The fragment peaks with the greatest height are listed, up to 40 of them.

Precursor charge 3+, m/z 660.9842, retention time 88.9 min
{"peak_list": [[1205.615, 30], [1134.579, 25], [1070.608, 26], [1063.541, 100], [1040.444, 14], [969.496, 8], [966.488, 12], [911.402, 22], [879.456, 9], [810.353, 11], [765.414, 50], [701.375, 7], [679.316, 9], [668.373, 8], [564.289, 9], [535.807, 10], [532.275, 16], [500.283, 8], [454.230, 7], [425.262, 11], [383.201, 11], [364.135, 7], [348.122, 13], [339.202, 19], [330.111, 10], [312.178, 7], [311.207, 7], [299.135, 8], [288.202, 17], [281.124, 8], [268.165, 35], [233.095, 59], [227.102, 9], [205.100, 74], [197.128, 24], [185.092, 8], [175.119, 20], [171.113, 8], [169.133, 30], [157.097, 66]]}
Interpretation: TMMTDPVAAPSNPGWLHR
Reliability: very strong, 99%
Monoisotopic mass: 1979.9346 Da
Protein: DUF2852 domain-containing protein (SPO2567, Q5LQC5)
Protein positions: 2-19
Observed mass: 1979.931 Da
Stretches of unproven order: T1-M2, T4-D5, P6-V7, P13-W15
Peaks accounted for:
| m/z | ion |
|---|---|
| 157.10 | internal PS-CO |
| 169.13 | internal PV-CO |
| 171.11 | internal VA |
| 175.12 | y1 |
| 185.09 | internal PS |
| 197.13 | internal PV |
| 205.10 | a2 |
| 233.10 | b2 |
| 268.17 | internal PVA |
| 281.12 | internal PSN-H2O |
| 299.14 | internal PSN |
| 312.18 | y2 |
| 330.11 | internal MTD-H2O |
| 339.20 | internal PVAA |
| 348.12 | internal MTD |
| 364.14 | b3 |
| 425.26 | y3 |
| 532.28 | y9 2+ |
| 701.38 | y13 2+ |
| 765.41 | y6 |
| 879.46 | y7 |
| 966.49 | y8 |
| 1063.54 | y9 |
| 1134.58 | y10 |
| 1205.62 | y11 |

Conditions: The study covers Alteromonas macleodii and Ruegeria pomeroyi DSS-3. Sample conditions: strain: DSS-3; material: cells; medium: acetate. Cleavage enzyme: trypsin. Spectra from Orbitrap Fusion.